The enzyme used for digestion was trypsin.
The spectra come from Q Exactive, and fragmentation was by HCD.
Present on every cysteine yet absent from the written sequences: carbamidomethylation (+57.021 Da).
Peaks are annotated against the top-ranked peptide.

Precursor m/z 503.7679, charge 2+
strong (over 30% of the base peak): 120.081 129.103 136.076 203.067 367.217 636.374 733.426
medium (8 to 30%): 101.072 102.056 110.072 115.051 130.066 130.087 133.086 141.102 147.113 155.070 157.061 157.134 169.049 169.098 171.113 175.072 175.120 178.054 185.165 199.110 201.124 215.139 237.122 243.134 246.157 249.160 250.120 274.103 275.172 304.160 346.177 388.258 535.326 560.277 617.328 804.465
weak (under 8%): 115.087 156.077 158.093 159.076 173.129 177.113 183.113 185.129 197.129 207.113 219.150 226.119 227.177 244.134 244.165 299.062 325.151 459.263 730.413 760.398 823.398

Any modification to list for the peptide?
No reportable modification.

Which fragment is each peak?
imm(F) = 120.081; y1-H2O = 129.103; y1-NH3 = 130.087; internal AP-CO = 141.102; y1 = 147.113; internal AP = 169.098; internal IG = 171.113; a2 = 175.072; internal PT = 199.110; y2-NH3 = 201.124; b2 = 203.067; b3 = 274.103; y3 = 275.172; internal PTF = 346.177; y7^2 = 367.217; y4 = 388.258; internal PTFI = 459.263; y5 = 535.326; y6 = 636.374; y7 = 733.426; y8 = 804.465

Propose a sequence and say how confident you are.
* SDAPTFIGAK (prob. 99%)

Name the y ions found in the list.
y1, y3, y4, y5, y6, y7 and y8.

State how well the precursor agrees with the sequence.
The expected m/z is 503.7638, making the error +8.1 ppm.

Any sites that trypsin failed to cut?
Missed sites: 0.

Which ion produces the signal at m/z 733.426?
For m/z 733.426, the assignment is y7: the last 7 residues (PTFIGAK), charge 1+.